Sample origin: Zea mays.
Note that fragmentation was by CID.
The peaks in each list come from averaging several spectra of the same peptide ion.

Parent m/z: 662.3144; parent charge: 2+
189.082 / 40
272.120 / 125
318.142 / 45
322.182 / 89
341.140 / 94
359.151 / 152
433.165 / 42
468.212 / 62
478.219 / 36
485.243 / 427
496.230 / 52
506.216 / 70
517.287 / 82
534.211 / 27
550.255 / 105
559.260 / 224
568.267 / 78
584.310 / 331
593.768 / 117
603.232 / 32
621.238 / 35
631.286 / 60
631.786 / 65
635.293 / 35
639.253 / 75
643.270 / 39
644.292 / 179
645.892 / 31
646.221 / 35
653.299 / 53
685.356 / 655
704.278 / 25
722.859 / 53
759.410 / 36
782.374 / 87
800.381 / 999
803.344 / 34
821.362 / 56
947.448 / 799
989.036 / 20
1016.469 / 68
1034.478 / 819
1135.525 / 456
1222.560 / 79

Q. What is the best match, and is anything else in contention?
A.
1. TSTSFDTVYFR (0.99)

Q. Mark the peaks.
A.
b2+	189.08
b3-H2O+	272.12
y2+	322.18
b4-H2O+	359.15
y3-NH3+	468.21
y3+	485.24
b5-H2O+	506.22
y9-H2O++	559.26
y9++	568.27
y4+	584.31
b6-H2O+	621.24
b6+	639.25
precursor-H2O++	653.30
y5+	685.36
y6-H2O+	782.37
y6+	800.38
b8-H2O+	821.36
y7+	947.45
y8-H2O+	1016.47
y8+	1034.48
y9+	1135.53
y10+	1222.56

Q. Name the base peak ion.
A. m/z 800.381 is assigned as y6+, that is, the last 6 residues (DTVYFR), charge 1+.

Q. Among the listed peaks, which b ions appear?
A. b2 and b6.